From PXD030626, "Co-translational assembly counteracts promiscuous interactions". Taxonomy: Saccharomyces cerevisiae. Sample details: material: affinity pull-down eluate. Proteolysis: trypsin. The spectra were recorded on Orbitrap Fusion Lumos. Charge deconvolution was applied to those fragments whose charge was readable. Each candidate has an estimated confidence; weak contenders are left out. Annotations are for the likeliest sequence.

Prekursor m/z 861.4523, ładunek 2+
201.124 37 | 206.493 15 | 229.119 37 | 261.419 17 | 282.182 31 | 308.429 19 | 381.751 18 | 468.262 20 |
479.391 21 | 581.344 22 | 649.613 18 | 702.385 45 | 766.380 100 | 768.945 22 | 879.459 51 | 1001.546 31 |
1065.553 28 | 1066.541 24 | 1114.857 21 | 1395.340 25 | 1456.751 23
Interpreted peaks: 766.380 = y6; 879.459 = y7 +I; 1065.553 = y8 +W; 229.119 = b2 +DL; 702.385 = y6-CH4SO; 1001.546 = y8-CH4SO; 201.124 = a2; 282.182 = int. PAL; 468.262 = int. PALW; 581.344 = int. PALWI
Assignment: DLFPALWIPDLFM[+15.9949]K (confidence 90%)
PTMs: oxidation on M13 | Molecular formula: C85H124N16O20S | Calculated monoisotopic mass: 1720.8899 Da | Mass error: +0.1 ppm | Share of listed intensity explained: 64% | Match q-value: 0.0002 | Observed mass: 1720.890 Da | Order not fixed by the main ion series: D1-L2, F3-L6, P9-K14